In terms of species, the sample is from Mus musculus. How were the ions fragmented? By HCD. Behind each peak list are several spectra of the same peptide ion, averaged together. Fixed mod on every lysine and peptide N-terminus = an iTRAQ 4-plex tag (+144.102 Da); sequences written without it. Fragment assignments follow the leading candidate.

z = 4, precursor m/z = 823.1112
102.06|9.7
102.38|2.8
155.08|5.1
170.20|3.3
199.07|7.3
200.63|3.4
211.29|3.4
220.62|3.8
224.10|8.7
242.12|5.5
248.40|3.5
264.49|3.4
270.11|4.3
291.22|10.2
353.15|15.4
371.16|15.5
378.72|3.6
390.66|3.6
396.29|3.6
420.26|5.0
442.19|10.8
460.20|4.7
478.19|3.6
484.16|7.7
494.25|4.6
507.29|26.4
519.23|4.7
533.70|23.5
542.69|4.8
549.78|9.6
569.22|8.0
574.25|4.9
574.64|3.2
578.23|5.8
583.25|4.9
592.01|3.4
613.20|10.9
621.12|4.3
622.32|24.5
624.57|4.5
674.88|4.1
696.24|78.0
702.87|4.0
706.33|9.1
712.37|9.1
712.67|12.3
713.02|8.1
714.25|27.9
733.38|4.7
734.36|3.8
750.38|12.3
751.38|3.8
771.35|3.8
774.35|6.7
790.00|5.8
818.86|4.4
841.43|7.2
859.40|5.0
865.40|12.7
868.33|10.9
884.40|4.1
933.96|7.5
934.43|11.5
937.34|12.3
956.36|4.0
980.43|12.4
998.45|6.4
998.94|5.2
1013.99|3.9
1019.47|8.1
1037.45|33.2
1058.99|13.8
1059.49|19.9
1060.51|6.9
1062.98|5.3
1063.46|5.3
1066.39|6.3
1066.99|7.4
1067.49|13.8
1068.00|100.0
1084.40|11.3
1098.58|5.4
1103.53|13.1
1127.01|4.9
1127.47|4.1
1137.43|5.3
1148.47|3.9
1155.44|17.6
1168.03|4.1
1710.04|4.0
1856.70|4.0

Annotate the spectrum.
y1 = 291.22, y2 = 420.26, y3 = 507.29, y4 = 622.32, y5 = 750.38, y6 = 865.40, y7 = 980.43, y8 = 1037.45, y8^2+ = 519.23, y9^2+ = 583.25, y16^2+ = 1019.47, y17^2+ = 1068.00, y18^2+ = 1103.53, y19^2+ = 1168.03, y22^3+ = 859.40, b3 = 484.16, b4 = 613.20, b5 = 714.25, b7 = 868.33, b9 = 1084.40, b10 = 1155.44, b15^2+ = 884.40, b17^2+ = 998.45, b18^2+ = 1062.98, b19^2+ = 1127.01, y9-NH3 = 1148.47, y9-H2O^2+ = 574.25, y17-H2O^2+ = 1058.99, y17-NH3^2+ = 1059.49, b5-H2O = 696.24, b8-H2O = 937.34, b9-H2O = 1066.39, b10-H2O = 1137.43, b18-H3PO4^2+ = 1013.99, precursor-NH3^4+ = 818.86, internal PG = 155.08, internal PGS-H2O = 224.10, internal PGS = 242.12, internal PGD = 270.11, internal PGSE = 371.16, internal PGSEA = 442.19, Imm-E = 102.06, y5 M+1 = 751.38, b17^2+ M+1 = 998.94, b18^2+ M+1 = 1063.46

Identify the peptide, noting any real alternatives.
1. S[Phospho]GDETPGSEAPGDKAVEEQGDDQDSEK [0.99]

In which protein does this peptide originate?
Heterogeneous nuclear ribonucleoprotein U-like protein 2 (Hnrnpul2, Q00PI9), residues 159 to 185.

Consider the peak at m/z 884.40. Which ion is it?
The peak at m/z 884.40 belongs to b15^2+, i.e. the first 15 residues (SGDETPGSEAPGDKA), charge 2+.

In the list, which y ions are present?
y1, y2, y3, y4, y5, y6, y7, y8, y9, y16, y17, y18, y19 and y22.

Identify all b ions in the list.
b3, b4, b5, b7, b9, b10, b15, b17, b18 and b19.